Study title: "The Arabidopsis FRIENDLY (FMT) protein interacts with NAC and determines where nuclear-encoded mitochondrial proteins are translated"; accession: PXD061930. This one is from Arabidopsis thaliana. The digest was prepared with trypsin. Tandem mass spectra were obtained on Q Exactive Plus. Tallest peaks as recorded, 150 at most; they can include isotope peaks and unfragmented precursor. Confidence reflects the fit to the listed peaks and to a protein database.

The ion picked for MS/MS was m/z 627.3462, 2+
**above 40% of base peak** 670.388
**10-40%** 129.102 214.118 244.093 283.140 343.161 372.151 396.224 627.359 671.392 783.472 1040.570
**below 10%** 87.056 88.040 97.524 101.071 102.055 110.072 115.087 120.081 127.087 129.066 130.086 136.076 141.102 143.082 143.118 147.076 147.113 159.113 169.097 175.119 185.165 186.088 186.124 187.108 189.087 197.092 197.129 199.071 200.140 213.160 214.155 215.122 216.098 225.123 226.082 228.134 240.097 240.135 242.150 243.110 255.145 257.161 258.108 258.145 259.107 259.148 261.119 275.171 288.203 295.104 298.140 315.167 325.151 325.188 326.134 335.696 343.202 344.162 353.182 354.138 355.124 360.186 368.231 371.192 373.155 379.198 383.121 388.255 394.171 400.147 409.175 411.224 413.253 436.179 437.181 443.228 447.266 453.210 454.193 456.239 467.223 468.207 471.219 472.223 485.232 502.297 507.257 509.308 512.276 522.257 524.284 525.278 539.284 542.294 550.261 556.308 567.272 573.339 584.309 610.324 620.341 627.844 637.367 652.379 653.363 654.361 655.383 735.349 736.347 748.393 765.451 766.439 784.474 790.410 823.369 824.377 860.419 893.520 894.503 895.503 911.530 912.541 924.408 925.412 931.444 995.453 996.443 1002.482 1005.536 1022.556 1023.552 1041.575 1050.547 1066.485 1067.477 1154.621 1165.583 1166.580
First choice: VNEQLPANLQK 99%
Mods: none | Molecular formula: C54H92N16O18 | Calculated monoisotopic mass: 1252.6776 Da | Matched intensity: 73% | Backbone bonds with an ion: 10 of 10
What each peak is:
670.388 y6
214.118 b2
783.472 y7
671.392 y6 13C
343.161 b3
372.151 int. NEQ
1040.570 y9
244.093 int. NE
396.224 int. LPAN
129.102 y1-18
283.140 int. PAN
258.108 int. EQ
524.284 int. PANLQ
471.219 b4
147.113 y1
197.092 b2-17
258.145 y2-17
911.530 y8
169.097 int. PA
894.503 y8-17
101.071 imm Q
784.474 y7 13C
240.097 int. EQ-18
485.232 int. NEQL
502.297 y4
653.363 y6-17
454.193 b4-17
186.124 a2
388.255 y3
326.134 b3-17
275.171 y2
1041.575 y9 13C
584.309 b5
130.086 y1-17
567.272 b5-17
257.161 y2-18
242.150 int. QL
226.082 int. NE-18
102.055 imm E
1022.556 y9-18
216.098 int. NE-28
353.182 int. EQL-18
335.696 y6^2
573.339 y5
912.541 y8 13C
87.056 imm N
214.155 int. QL-28
371.192 int. EQL
556.308 y5-17
895.503 y8-17 13C
325.151 b3-18
766.439 y7-17
1023.552 y9-18 13C
215.122 b2 13C
472.223 b4 13C
354.138 int. NEQ-18
373.155 int. NEQ 13C
344.162 b3 13C
141.102 int. PA-28
186.088 int. AN
1154.621 y10
654.361 y6-17 13C
453.210 b4-18
200.140 int. NL-28
512.276 y9-17^2
315.167 a3
228.134 int. NL
259.148 y2-17 13C
443.228 a4